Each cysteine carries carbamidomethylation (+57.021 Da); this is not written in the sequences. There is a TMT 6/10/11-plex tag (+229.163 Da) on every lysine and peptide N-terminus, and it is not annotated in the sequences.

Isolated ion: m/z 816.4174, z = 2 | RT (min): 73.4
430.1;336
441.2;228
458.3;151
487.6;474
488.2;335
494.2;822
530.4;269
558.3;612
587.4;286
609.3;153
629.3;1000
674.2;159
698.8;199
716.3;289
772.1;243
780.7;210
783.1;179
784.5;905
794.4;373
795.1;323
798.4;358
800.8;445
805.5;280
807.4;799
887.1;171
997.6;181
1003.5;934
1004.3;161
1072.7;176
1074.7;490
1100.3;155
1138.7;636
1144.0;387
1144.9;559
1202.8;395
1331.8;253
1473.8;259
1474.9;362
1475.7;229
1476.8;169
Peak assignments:
- 430.1: b2
- 487.6: b3
- 494.2: y4
- 530.4: a4
- 558.3: b4
- 609.3: y5
- 629.3: b5
- 805.5: y7
- 807.4: parent-H2O++
- 1003.5: y9
- 1074.7: y10
- 1138.7: b10
- 1202.8: y12
- 1331.8: y13
Peptide: AEGAAPTPVDMTSR
Probability correct: 99%
Mods: only the fixed ones; Formula: C65[13C]4H115N18[15N]O24S; Error: +0.9 ppm; Share of listed intensity explained: 50%; Bonds covered: 8 of 13; Source protein: Myosin-2 heavy chain (PAPYR_185, A0ABQ8UV24); Taxon: Paratrimastix pyriformis; Precursor neutral mass: 1630.820 Da; Order not fixed by the main ion series: P6-T7, P8-V9, M11-R14

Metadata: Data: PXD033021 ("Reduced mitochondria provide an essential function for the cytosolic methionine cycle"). The biological source of the sample is Paratrimastix pyriformis. Recorded for this sample: material: cells; tmt channels: differential centrifugation subcellular fractions (LOPIT). Protein cleavage by trypsin. Acquired on Orbitrap Fusion with CID. The fragment scans are low resolution (about ±0.5 m/z).